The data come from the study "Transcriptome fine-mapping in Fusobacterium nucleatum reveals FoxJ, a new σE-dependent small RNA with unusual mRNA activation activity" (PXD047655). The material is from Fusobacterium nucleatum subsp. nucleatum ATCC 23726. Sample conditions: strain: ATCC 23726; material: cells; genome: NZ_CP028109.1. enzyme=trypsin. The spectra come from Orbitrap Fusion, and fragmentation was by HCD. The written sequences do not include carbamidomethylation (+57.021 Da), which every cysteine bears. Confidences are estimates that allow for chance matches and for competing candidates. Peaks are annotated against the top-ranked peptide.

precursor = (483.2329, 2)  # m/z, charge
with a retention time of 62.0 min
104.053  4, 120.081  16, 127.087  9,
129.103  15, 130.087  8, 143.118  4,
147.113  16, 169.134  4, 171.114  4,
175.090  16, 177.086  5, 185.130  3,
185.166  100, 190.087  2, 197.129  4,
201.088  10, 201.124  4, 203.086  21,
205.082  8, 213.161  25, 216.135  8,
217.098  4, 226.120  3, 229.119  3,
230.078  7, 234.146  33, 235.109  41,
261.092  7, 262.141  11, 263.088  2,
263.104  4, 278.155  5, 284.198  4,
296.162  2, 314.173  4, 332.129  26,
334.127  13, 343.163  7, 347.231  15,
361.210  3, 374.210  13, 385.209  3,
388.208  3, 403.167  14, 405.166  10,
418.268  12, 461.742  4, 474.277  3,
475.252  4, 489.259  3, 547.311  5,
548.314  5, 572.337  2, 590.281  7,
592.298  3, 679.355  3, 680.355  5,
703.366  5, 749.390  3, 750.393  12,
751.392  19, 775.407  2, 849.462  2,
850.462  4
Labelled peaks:
  120.081 imm F
  129.103 y1-H2O
  130.087 y1-NH3
  147.113 y1
  235.109 a2
  262.141 y2
  263.104 b2
  361.210 y3
  475.252 y4
  590.281 y5
  703.366 y6
Leading candidate: DFIDNVDK, 99%
Modifications: none
Backbone bonds with an ion: 6 of 7
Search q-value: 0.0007
Observed mass: 964.451 Da
Stretches of unproven order: D1-F2